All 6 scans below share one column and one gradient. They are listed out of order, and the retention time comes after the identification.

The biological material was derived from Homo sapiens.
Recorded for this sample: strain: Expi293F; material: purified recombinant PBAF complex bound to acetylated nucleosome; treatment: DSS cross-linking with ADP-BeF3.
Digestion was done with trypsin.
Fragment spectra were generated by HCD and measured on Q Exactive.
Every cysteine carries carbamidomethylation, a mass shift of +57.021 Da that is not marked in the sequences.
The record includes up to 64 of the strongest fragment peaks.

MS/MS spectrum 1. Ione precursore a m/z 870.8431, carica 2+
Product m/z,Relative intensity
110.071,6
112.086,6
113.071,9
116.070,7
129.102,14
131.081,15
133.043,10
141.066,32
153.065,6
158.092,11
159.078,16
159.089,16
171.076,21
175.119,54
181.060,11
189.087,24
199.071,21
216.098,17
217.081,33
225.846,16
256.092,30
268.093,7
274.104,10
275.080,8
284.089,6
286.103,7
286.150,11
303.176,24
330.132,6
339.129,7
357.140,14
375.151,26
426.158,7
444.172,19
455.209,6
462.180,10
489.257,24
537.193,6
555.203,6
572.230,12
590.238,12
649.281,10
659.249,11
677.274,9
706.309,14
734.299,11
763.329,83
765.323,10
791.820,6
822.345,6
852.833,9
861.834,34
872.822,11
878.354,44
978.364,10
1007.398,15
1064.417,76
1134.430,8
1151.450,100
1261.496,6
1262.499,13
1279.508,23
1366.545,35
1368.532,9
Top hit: GTDTSQSGEDGGCWQR (confidence 99%)
Fragment assignments: 112.086 (imm. R-NH3) | 131.081 (a2+) | 133.043 (imm. C(cam)) | 141.066 (b2-H2O+) | 158.092 (y1-NH3+) | 159.078 (b2+) | 159.089 (imm. W) | 171.076 (internal TS-H2O) | 175.119 (y1+) | 189.087 (internal TS) | 199.071 (internal TD-H2O) | 216.098 (internal SQ) | 217.081 (internal TD) | 256.092 (b3-H2O+) | 274.104 (b3+) | 275.080 (internal GGC) | 286.150 (y2-NH3+) | 303.176 (y2+) | 357.140 (b4-H2O+) | 375.151 (b4+) | 444.172 (b5-H2O+) | 462.180 (b5+) | 489.257 (y3+) | 572.230 (b6-H2O+) | 590.238 (b6+) | 649.281 (y4+) | 677.274 (b7+) | 706.309 (y5+) | 734.299 (b8+) | 763.329 (y6+) | 791.820 (y14++) | 861.834 (precursor-H2O++) | 878.354 (y7+) | 978.364 (b10+) | 1007.398 (y8+) | 1064.417 (y9+) | 1134.430 (y10-NH3+) | 1151.450 (y10+) | 1261.496 (y11-H2O+) | 1262.499 (y11-NH3+) | 1279.508 (y11+) | 1366.545 (y12+)
tR = 21.4 min

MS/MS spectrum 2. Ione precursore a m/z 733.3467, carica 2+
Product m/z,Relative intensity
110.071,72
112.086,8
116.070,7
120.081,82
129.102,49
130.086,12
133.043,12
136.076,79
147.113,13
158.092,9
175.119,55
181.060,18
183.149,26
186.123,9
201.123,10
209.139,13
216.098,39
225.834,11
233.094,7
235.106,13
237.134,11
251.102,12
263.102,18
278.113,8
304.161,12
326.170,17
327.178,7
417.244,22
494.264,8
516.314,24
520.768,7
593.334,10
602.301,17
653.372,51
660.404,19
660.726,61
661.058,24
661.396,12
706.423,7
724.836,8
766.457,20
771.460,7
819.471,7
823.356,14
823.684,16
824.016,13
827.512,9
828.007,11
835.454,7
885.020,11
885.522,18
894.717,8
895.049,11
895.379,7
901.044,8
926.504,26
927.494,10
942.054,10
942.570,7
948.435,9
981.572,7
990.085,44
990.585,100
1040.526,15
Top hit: FDYNCIHVIER (confidence 99%)
Fragment assignments: 110.071 (imm. H) | 112.086 (imm. R-NH3) | 120.081 (imm. F) | 133.043 (imm. C(cam)) | 136.076 (imm. Y) | 158.092 (y1-NH3+) | 175.119 (y1+) | 209.139 (internal HV-CO) | 235.106 (a2+) | 237.134 (internal HV) | 263.102 (b2+) | 278.113 (internal YN) | 304.161 (y2+) | 417.244 (y3+) | 516.314 (y4+) | 520.768 (y8++) | 602.301 (y9++) | 653.372 (y5+) | 724.836 (precursor-NH3++) | 766.457 (y6+) | 1040.526 (y8+)
tR = 72.4 min

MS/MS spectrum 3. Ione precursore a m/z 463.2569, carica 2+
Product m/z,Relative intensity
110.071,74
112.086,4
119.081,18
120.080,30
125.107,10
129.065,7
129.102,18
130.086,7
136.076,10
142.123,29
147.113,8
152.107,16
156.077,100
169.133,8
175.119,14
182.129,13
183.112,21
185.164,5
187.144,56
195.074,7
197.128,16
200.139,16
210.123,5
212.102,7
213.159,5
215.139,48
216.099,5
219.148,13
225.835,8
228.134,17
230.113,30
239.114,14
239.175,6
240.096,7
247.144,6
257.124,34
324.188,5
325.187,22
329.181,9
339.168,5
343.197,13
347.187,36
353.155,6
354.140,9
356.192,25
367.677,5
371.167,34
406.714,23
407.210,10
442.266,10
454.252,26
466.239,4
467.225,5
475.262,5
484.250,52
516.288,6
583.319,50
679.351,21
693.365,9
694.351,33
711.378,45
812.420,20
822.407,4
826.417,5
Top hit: LTQVLNTH (confidence 99%)
Fragment assignments: 110.071 (imm. H) | 156.077 (y1+) | 185.164 (internal VL-CO) | 187.144 (a2+) | 197.128 (b2-H2O+) | 200.139 (internal QV-CO) | 212.102 (internal TQ-H2O) | 213.159 (internal VL) | 215.139 (b2+) | 216.099 (internal NT) | 228.134 (internal QV) | 230.113 (internal TQ) | 239.114 (y2-H2O+) | 257.124 (y2+) | 325.187 (b3-H2O+) | 329.181 (internal TQV) | 343.197 (b3+) | 347.187 (y6-H2O++) | 353.155 (y3-H2O+) | 354.140 (y3-NH3+) | 356.192 (y6++) | 371.167 (y3+) | 406.714 (y7++) | 442.266 (b4+) | 454.252 (precursor-H2O++) | 466.239 (y4-H2O+) | 467.225 (y4-NH3+) | 484.250 (y4+) | 583.319 (y5+) | 693.365 (y6-H2O+) | 694.351 (y6-NH3+) | 711.378 (y6+) | 812.420 (y7+)
tR = 27.9 min

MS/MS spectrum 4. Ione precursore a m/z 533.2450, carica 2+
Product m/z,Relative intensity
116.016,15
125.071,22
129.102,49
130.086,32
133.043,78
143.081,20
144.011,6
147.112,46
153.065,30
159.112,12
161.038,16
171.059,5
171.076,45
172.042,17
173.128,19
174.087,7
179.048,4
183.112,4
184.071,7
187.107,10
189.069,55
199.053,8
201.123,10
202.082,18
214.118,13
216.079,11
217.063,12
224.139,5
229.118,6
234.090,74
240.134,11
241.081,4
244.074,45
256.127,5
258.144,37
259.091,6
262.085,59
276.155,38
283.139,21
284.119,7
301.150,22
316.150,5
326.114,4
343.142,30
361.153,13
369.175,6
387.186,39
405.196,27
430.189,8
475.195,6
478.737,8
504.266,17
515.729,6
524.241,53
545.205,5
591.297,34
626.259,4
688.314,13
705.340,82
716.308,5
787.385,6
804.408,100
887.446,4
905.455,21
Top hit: CTVNSVEEK (confidence 99%)
Fragment assignments: 129.102 (y1-H2O+) | 130.086 (y1-NH3+) | 133.043 (a1+) | 147.112 (y1+) | 159.112 (internal SV-CO) | 173.128 (internal TV-CO) | 174.087 (internal NS-CO) | 183.112 (internal TV-H2O) | 184.071 (internal NS-H2O) | 187.107 (internal SV) | 201.123 (internal TV) | 202.082 (internal NS) | 214.118 (internal VN) | 229.118 (internal VE) | 234.090 (a2+) | 241.081 (internal EE-H2O) | 244.074 (b2-H2O+) | 258.144 (y2-H2O+) | 259.091 (internal EE) | 262.085 (b2+) | 276.155 (y2+) | 283.139 (internal VNS-H2O) | 301.150 (internal VNS) | 316.150 (internal SVE) | 343.142 (b3-H2O+) | 361.153 (b3+) | 387.186 (y3-H2O+) | 405.196 (y3+) | 430.189 (internal NSVE) | 475.195 (b4+) | 504.266 (y4+) | 524.241 (precursor-H2O++) | 545.205 (b5-NH3+) | 591.297 (y5+) | 688.314 (y6-NH3+) | 705.340 (y6+) | 787.385 (y7-NH3+) | 804.408 (y7+) | 887.446 (y8-H2O+) | 905.455 (y8+)
tR = 22.5 min

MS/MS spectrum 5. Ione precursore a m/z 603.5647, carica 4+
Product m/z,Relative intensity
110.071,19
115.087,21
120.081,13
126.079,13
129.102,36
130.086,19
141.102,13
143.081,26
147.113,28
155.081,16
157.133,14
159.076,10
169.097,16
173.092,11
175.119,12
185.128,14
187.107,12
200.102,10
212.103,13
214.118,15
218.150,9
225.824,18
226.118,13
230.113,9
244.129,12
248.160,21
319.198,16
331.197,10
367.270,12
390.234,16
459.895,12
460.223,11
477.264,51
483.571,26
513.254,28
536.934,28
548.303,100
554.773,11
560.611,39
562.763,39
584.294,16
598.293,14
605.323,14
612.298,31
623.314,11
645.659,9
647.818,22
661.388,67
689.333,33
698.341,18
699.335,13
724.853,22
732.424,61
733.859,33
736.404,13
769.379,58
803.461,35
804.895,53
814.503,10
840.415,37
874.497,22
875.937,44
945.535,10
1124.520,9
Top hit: KVEHEISEGN[Deamidated]VATAAAAALASAATK (confidence 95%)
Fragment assignments: 110.071 (imm. H) | 115.087 (internal AA-CO) | 129.102 (y1-H2O+) | 130.086 (y1-NH3+) | 143.081 (internal AA) | 147.113 (y1+) | 155.081 (internal AT-H2O) | 157.133 (internal AL-CO) | 159.076 (internal AS) | 173.092 (internal AT) | 185.128 (internal AL) | 187.107 (y4-NH3++) | 212.103 (internal ASA-H2O) | 214.118 (internal AAA) | 226.118 (internal ATA-H2O) | 230.113 (internal ASA) | 244.129 (internal ATA) | 248.160 (y2+) | 319.198 (y3+) | 331.197 (y7++) | 390.234 (y4+) | 477.264 (y5+) | 513.254 (b15+++) | 536.934 (b16+++) | 548.303 (y6+) | 560.611 (b17+++) | 562.763 (b10++) | 584.294 (b18+++) | 612.298 (b11++) | 623.314 (b5+) | 645.659 (b20+++) | 647.818 (b12++) | 661.388 (y7+) | 689.333 (b13-H2O++) | 698.341 (b13++) | 724.853 (b14-H2O++) | 732.424 (y8+) | 733.859 (b14++) | 736.404 (b6+) | 769.379 (b15++) | 803.461 (y9+) | 804.895 (b16++) | 840.415 (b17++) | 874.497 (y10+) | 875.937 (b18++) | 945.535 (y11+) | 1124.520 (b10+)
tR = 69.3 min

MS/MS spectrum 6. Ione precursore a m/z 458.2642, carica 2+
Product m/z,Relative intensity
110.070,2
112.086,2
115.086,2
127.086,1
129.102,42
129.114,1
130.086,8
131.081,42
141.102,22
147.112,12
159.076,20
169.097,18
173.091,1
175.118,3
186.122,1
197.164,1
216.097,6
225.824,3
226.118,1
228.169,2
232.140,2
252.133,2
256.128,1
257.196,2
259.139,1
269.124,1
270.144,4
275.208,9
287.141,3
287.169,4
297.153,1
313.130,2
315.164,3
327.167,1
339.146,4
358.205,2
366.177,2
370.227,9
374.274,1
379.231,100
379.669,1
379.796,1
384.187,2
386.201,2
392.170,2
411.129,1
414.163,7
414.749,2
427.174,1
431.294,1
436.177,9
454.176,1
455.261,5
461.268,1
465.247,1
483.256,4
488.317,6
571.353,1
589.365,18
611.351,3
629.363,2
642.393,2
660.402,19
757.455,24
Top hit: SAPATGGVKK (confidence 99%)
Fragment assignments: 129.102 (y1-H2O+) | 130.086 (y1-NH3+) | 131.081 (a2+) | 141.102 (internal AP-CO) | 147.112 (y1+) | 159.076 (b2+) | 169.097 (internal AP) | 173.091 (internal AT) | 216.097 (internal TGG) | 228.169 (internal VK) | 252.133 (internal PAT-H2O) | 256.128 (b3+) | 257.196 (y2-H2O+) | 270.144 (internal PAT) | 275.208 (y2+) | 315.164 (internal TGGV) | 327.167 (b4+) | 370.227 (y8-H2O++) | 374.274 (y3+) | 379.231 (y8++) | 384.187 (internal PATGG) | 414.749 (y9++) | 431.294 (y4+) | 483.256 (internal PATGGV) | 488.317 (y5+) | 571.353 (y6-H2O+) | 589.365 (y6+) | 642.393 (y7-H2O+) | 660.402 (y7+) | 757.455 (y8+)
tR = 9.8 min